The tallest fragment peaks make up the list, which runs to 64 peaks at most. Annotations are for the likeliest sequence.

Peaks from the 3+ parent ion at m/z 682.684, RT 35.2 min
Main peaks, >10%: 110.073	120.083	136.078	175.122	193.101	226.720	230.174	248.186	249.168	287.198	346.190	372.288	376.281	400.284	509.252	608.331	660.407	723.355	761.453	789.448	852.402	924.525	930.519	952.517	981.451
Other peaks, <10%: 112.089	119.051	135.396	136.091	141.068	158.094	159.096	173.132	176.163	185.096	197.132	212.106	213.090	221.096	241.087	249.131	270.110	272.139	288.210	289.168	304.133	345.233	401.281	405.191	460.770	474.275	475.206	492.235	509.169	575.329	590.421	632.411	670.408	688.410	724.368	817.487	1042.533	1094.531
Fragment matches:
y1 +R: 175.122
y2 +N: 289.168
y3 +G: 346.190
y4 +Y: 509.252
y5 +V: 608.331
y6 +D: 723.355
y7 +E: 852.402
y8 +E: 981.451
y9 +I: 1094.531
b1 +(tmt)-G: 287.198
b2 +I: 400.284
b4 +PY: 660.407
b5 +E: 789.448
b6 +Y: 952.517
y1-NH3: 158.094
y2-NH3: 272.139
y4-NH3: 492.235
a2: 372.288
a4: 632.411
a5: 761.453
a6: 924.525
internal YG-CO: 193.101
internal YG: 221.096
imm(R-NH3): 112.089
imm(Y): 136.078
whole tag: 230.174
b2 13C: 401.281
y6 13C: 724.368
Proposed peptide: (tmt)-GIPYEYIEEDVYGNR 0.99
Modified residues: a TMT 6/10/11-plex tag on the N-terminus | Molecular formula: C90[13C]4H137N20[15N]O30 | Intensity explained: 63% | Order not shown by the fragments: P3-Y4

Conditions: The sample was obtained from Arabidopsis thaliana. The peptides come from proteins digested with trypsin. The instrument was Q Exactive, and the fragmentation method was HCD.